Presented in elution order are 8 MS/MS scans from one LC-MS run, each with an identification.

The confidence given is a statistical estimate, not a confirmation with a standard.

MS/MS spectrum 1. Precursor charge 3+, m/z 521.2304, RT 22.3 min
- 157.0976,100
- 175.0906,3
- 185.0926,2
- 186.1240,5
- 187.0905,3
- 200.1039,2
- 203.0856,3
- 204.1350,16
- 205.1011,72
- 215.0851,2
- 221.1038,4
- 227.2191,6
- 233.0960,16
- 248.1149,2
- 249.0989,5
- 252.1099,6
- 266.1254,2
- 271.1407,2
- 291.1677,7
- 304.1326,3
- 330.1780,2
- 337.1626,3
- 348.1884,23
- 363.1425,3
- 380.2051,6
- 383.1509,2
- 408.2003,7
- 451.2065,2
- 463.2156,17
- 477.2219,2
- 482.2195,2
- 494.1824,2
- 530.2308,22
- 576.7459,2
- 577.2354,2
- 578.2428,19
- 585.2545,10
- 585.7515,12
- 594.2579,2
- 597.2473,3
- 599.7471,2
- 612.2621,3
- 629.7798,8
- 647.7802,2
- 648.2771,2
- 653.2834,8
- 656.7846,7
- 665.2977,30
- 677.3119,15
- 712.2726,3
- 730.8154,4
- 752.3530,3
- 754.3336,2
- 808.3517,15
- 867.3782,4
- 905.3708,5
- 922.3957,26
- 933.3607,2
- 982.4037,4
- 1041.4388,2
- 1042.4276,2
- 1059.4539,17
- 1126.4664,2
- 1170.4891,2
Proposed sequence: TMAAQHNMVDDGSGK
Probability: 0.99
Monoisotopic mass: 1560.6661 Da | Backbone bonds with an ion: 13 of 14 | Protein match: Macrophage-capping protein (scinlb, A5PMZ3) | Residues: 376-390
Ion assignments:
175.0906 → MA-CO internal
186.1240 → y2-H2O
200.1039 → AQ internal
203.0856 → MA internal
204.1350 → y2
205.1011 → a2
215.0851 → b2-H2O
233.0960 → b2
252.1099 → HN internal
266.1254 → QH internal
271.1407 → AAQ internal
291.1677 → y3
304.1326 → b3
330.1780 → y4-H2O
337.1626 → AQH internal
348.1884 → y4
383.1509 → HNM internal
408.2003 → AAQH internal
451.2065 → AQHN internal
463.2156 → y5
482.2195 → HNMV internal
530.2308 → y10²⁺
578.2428 → y6
585.2545 → y11-H2O²⁺
585.7515 → y11-NH3²⁺
594.2579 → y11²⁺
629.7798 → y12²⁺
656.7846 → y13-NH3²⁺
665.2977 → y13²⁺
677.3119 → y7
730.8154 → y14²⁺
754.3336 → b7
808.3517 → y8
905.3708 → y9-NH3
922.3957 → y9
1041.4388 → y10-H2O
1042.4276 → y10-NH3
1059.4539 → y10
1170.4891 → y11-NH3

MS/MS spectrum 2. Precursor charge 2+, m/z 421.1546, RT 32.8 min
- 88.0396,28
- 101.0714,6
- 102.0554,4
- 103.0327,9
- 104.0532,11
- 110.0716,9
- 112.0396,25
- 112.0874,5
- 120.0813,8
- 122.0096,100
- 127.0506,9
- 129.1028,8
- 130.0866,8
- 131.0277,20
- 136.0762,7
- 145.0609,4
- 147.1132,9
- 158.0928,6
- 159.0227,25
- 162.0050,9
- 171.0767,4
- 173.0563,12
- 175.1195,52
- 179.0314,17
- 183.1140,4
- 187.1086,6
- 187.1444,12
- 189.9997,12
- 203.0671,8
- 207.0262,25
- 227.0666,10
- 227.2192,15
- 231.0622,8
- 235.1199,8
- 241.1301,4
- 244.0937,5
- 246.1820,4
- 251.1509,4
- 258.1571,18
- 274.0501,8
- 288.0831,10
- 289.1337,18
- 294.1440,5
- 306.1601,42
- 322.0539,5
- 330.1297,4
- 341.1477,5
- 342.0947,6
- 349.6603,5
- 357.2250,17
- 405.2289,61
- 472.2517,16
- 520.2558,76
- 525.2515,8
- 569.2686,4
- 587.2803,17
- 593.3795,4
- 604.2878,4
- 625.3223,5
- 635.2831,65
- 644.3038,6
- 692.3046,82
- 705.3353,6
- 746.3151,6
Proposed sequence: C[+45.9877]GDDVMR
Probability: 0.90
Protein match: Uncharacterized protein wu:fi34b01 (wu:fi34b01, A0A8M1PUL9) | Residues: 104-110
Ion assignments:
88.0396 → D immonium
104.0532 → M immonium
112.0874 → R-NH3 immonium
122.0096 → a1
145.0609 → GD-CO internal
158.0928 → y1-NH3
173.0563 → GD internal
175.1195 → y1
179.0314 → a2
203.0671 → DD-CO internal
207.0262 → b2
231.0622 → DD internal
288.0831 → GDD internal
289.1337 → y2-NH3
306.1601 → y2
322.0539 → b3
330.1297 → DDV internal
405.2289 → y3
520.2558 → y4
635.2831 → y5
692.3046 → y6

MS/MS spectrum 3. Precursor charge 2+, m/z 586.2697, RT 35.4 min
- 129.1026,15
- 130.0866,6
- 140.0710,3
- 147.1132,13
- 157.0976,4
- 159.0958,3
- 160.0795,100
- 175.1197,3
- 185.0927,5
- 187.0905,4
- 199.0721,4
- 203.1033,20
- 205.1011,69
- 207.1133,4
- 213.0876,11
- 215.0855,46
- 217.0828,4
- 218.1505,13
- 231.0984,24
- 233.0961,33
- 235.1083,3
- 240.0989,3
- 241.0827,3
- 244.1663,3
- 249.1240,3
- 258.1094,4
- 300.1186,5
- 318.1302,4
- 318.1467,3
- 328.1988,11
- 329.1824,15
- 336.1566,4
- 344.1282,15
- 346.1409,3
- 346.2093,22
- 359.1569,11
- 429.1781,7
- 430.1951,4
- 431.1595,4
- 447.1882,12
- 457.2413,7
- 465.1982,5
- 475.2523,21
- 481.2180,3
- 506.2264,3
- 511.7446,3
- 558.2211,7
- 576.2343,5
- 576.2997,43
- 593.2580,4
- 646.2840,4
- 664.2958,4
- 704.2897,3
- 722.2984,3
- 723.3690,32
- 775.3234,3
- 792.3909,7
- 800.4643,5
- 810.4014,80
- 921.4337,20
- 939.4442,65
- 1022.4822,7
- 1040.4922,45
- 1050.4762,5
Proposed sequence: MTESFTEQAK
Probability: 0.99
Monoisotopic mass: 1170.5227 Da | Backbone bonds with an ion: 9 of 9 | Protein match: Dihydropteridine reductase (qdprb.2, A0A2R8PY37) | Residues: 68-77
Ion assignments:
129.1026 → y1-H2O
130.0866 → y1-NH3
147.1132 → y1
199.0721 → ES-H2O internal
203.1033 → TE-CO internal
205.1011 → a2
207.1133 → SF-CO internal
213.0876 → TE-H2O internal
215.0855 → b2-H2O
217.0828 → ES internal
218.1505 → y2
231.0984 → TE internal
233.0961 → b2
235.1083 → SF internal
240.0989 → EQ-H2O internal
249.1240 → FT internal
258.1094 → EQ internal
300.1186 → TES-H2O internal
318.1302 → TES internal
318.1467 → SFT-H2O internal
328.1988 → y3-H2O
329.1824 → y3-NH3
336.1566 → SFT internal
344.1282 → b3-H2O
346.2093 → y3
359.1569 → TEQ internal
430.1951 → TEQA internal
431.1595 → b4-H2O
457.2413 → y4-H2O
465.1982 → TESF internal
475.2523 → y4
506.2264 → FTEQ internal
511.7446 → y9-H2O²⁺
576.2997 → y5
723.3690 → y6
792.3909 → y7-H2O
810.4014 → y7
921.4337 → y8-H2O
939.4442 → y8
1022.4822 → y9-H2O
1040.4922 → y9

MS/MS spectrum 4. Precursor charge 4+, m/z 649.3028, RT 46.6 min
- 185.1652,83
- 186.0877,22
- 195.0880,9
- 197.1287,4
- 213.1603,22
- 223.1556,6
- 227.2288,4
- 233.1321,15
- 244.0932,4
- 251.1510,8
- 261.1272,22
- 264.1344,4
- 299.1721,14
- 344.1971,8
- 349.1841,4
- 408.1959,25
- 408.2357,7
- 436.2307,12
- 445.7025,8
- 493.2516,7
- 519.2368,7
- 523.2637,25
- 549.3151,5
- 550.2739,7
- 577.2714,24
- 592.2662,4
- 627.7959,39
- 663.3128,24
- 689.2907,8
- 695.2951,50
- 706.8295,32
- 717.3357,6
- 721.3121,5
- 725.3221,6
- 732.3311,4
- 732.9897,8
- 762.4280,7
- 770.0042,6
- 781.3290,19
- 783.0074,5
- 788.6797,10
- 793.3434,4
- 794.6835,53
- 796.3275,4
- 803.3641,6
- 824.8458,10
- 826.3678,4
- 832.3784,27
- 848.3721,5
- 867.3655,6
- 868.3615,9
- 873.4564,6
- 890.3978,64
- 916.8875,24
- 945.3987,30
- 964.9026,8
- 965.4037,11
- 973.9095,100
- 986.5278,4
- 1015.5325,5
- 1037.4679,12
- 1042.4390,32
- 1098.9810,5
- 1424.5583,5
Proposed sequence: VLGQLHGGPSSC[+45.9877]SATGTNRSDQYGR
Probability: 0.90
Protein match: Protease 1 (P15636) | Residues: 410-434
Ion assignments:
185.1652 → a2
186.0877 → GQ internal
195.0880 → HG internal
213.1603 → b2
223.1556 → LH-CO internal
244.0932 → DQ internal
251.1510 → LH internal
299.1721 → LGQ internal
344.1971 → b7-H2O²⁺
436.2307 → GQLH internal
523.2637 → y4
577.2714 → y10²⁺
627.7959 → y11²⁺
663.3128 → y12²⁺
695.2951 → y20³⁺
706.8295 → y13²⁺
725.3221 → y6
732.9897 → y21³⁺
762.4280 → b8
781.3290 → y14²⁺
794.6835 → y23³⁺
824.8458 → y15²⁺
832.3784 → y24³⁺
868.3615 → y16²⁺
916.8875 → y17²⁺
945.3987 → y18²⁺
964.9026 → y19-H2O²⁺
965.4037 → y19-NH3²⁺
973.9095 → y19²⁺
1015.5325 → b11-H2O
1042.4390 → y20²⁺
1098.9810 → y21²⁺

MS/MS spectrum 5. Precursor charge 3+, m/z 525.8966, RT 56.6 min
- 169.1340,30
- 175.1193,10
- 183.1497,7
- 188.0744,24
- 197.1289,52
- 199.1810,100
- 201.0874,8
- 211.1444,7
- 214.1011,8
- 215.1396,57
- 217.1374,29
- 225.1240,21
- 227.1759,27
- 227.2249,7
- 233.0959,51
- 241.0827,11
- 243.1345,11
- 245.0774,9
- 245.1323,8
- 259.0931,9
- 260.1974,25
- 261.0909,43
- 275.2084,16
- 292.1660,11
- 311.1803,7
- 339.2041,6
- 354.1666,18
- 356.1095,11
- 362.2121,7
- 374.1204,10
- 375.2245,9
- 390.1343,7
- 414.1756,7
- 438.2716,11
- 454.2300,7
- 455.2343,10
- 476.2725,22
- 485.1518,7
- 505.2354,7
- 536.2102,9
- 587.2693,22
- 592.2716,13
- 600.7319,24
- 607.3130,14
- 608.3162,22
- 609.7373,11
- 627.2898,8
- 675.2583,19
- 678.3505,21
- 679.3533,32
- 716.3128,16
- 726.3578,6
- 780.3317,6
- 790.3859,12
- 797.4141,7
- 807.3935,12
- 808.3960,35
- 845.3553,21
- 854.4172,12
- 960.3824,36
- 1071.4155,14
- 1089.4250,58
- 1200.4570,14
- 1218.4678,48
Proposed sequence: LLMEEDEEC[+45.9877]YKK
Probability: 0.90
Protein match: Large ribosomal subunit protein uL18 (rpl5b, Q6IQB1) | Residues: 210-221
Ion assignments:
199.1810 → a2
227.1759 → b2
275.2084 → y2
356.1095 → EED-H2O internal
374.1204 → EED internal
390.1343 → MEE internal
414.1756 → y6-H2O²⁺
438.2716 → y3
536.2102 → y8-H2O²⁺
587.2693 → y4
600.7319 → y9-H2O²⁺
609.7373 → y9²⁺
675.2583 → y10²⁺
716.3128 → y5
845.3553 → y6
960.3824 → y7
1071.4155 → y8-H2O
1089.4250 → y8
1200.4570 → y9-H2O
1218.4678 → y9

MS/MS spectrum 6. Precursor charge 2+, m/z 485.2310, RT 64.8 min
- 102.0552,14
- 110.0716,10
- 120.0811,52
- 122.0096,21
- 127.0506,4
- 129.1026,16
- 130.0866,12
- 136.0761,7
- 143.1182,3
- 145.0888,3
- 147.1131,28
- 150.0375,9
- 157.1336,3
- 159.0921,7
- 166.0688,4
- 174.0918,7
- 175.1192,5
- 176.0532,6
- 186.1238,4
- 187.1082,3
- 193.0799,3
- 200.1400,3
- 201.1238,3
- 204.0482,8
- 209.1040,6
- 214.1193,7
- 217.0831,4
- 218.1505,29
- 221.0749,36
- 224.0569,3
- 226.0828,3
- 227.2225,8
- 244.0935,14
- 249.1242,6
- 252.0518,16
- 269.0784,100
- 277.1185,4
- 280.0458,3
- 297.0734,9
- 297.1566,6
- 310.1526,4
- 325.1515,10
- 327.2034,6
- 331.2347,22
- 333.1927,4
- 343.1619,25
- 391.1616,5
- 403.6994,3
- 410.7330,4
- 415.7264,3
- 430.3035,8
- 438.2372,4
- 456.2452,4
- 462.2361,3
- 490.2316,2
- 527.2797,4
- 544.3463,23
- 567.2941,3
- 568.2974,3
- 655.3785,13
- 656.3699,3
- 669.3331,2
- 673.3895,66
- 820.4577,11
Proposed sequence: C[+45.9877]FENVLAK
Probability: 0.90
Protein match: Glutathione S-transferase (gstp1.2, Q9DDU5) | Residues: 129-136
Ion assignments:
102.0552 → E immonium
120.0811 → F immonium
122.0096 → a1
129.1026 → y1-H2O
130.0866 → y1-NH3
147.1131 → y1
186.1238 → NV-CO internal
200.1400 → y2-H2O
201.1238 → y2-NH3
214.1193 → NV internal
218.1505 → y2
226.0828 → EN-H2O internal
244.0935 → EN internal
249.1242 → FE-CO internal
269.0784 → a2
277.1185 → FE internal
297.0734 → b2
325.1515 → ENV-H2O internal
327.2034 → NVL internal
331.2347 → y3
343.1619 → ENV internal
391.1616 → FEN internal
410.7330 → y7²⁺
430.3035 → y4
456.2452 → ENVL internal
490.2316 → FENV internal
544.3463 → y5
655.3785 → y6-H2O
673.3895 → y6
820.4577 → y7

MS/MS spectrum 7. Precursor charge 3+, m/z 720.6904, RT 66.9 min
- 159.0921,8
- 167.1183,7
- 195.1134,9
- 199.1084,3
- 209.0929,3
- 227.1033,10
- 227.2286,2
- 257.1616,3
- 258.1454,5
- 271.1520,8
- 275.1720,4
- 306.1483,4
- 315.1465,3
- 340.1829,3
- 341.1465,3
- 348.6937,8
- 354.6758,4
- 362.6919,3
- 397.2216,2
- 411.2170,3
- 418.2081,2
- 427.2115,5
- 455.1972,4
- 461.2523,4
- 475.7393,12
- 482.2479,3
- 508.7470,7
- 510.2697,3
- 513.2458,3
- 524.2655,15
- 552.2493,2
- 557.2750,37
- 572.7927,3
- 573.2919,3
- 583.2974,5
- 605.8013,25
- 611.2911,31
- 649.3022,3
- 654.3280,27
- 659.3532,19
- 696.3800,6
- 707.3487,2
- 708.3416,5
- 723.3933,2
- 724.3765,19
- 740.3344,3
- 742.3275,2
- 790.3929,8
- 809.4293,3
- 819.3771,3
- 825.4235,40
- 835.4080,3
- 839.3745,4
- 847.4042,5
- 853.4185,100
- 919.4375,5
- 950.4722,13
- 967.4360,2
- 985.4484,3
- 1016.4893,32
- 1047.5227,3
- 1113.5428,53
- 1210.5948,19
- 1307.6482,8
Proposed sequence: GGRPNEIEPPPPEMPTWQK
Probability: 0.99
Monoisotopic mass: 2159.0470 Da | Backbone bonds with an ion: 13 of 18 | Protein match: Family with sequence similarity 98 member A (fam98a, X1WEE6) | Residues: 302-320
Ion assignments:
159.0921 → W immonium
167.1183 → PP-CO internal
195.1134 → PP internal
199.1084 → PT internal
209.0929 → EP-H2O internal
227.1033 → EP internal
257.1616 → y2-H2O
258.1454 → y2-NH3
271.1520 → b3
275.1720 → y2
306.1483 → b6²⁺
315.1465 → WQ internal
341.1465 → PNE internal
362.6919 → b7²⁺
418.2081 → b8-H2O²⁺
427.2115 → b8²⁺
455.1972 → PPEM internal
461.2523 → y3
475.7393 → b9²⁺
482.2479 → b5
508.7470 → y8²⁺
513.2458 → PTWQ internal
524.2655 → b10²⁺
552.2493 → PPPEM internal
557.2750 → y9²⁺
572.7927 → b11²⁺
573.2919 → b11²⁺ isotope
583.2974 → a6
605.8013 → y10²⁺
611.2911 → b6
649.3022 → PPPPEM internal
654.3280 → y11²⁺
659.3532 → y5
696.3800 → a7
707.3487 → b7-NH3
724.3765 → b7
742.3275 → PEMPTW internal
790.3929 → y6
825.4235 → a8
835.4080 → b8-H2O
853.4185 → b8
919.4375 → y7
950.4722 → b9
1016.4893 → y8
1047.5227 → b10
1113.5428 → y9
1210.5948 → y10
1307.6482 → y11

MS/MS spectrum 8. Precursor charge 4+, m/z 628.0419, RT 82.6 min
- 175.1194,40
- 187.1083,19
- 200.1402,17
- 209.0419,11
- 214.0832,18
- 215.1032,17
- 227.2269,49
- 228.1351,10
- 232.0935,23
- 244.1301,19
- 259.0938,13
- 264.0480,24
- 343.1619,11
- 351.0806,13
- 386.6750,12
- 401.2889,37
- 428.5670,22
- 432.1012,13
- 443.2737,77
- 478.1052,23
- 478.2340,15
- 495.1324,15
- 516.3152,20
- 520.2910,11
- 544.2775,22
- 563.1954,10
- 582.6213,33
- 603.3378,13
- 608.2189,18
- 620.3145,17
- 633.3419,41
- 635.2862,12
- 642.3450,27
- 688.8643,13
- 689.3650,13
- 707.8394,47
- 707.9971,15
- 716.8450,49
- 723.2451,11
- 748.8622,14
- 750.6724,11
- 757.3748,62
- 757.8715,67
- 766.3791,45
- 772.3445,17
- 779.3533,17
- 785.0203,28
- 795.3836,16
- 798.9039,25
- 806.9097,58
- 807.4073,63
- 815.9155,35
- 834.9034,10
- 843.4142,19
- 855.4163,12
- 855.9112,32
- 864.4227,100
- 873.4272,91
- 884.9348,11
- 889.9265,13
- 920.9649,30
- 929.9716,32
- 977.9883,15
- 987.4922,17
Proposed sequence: GVSGSC[+45.9877]NIDVVC[+45.9877]PEGDGRRDIIR
Probability: 0.90
Protein match: Protease 1 (P15636) | Residues: 206-228
Ion assignments:
175.1194 → y1
187.1083 → VS internal
200.1402 → NI-CO internal
214.0832 → SGS-H2O internal
215.1032 → DV internal
228.1351 → NI internal
232.0935 → SGS internal
244.1301 → b3
264.0480 → C[+45.9877]N internal
343.1619 → NID internal
351.0806 → SC[+45.9877]N internal
401.2889 → y3
428.5670 → y11³⁺
443.2737 → y7²⁺
478.2340 → y12³⁺
516.3152 → y4
520.2910 → y9-H2O²⁺
544.2775 → y14³⁺
582.6213 → y15³⁺
620.3145 → y16³⁺
633.3419 → y11-H2O²⁺
642.3450 → y11²⁺
707.8394 → y12-H2O²⁺
707.9971 → y18³⁺
716.8450 → y12²⁺
757.3748 → y13-H2O²⁺
757.8715 → y13-NH3²⁺
766.3791 → y13²⁺
785.0203 → y21³⁺
806.9097 → y14-H2O²⁺
807.4073 → y14-NH3²⁺
815.9155 → y14²⁺
864.4227 → y15-H2O²⁺
873.4272 → y15²⁺
920.9649 → y16-H2O²⁺
929.9716 → y16²⁺
977.9883 → y17-H2O²⁺

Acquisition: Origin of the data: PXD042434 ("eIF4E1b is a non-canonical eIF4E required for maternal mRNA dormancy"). Material from Danio rerio was analysed. The study asks how the germline-specific cap-binding protein eIF4E1b stores and represses maternal mRNAs in zebrafish. Interaction partners were identified by anti-GFP immunoprecipitation with mass spectrometry from oocytes and embryos expressing GFP-tagged eIF4E1b or eIF4E1c, with wild-type lysates as bead controls. TMT proteomics of embryo stages and proteomics of mutant gonads were also performed. The sample was digested using trypsin. Frag. method: HCD.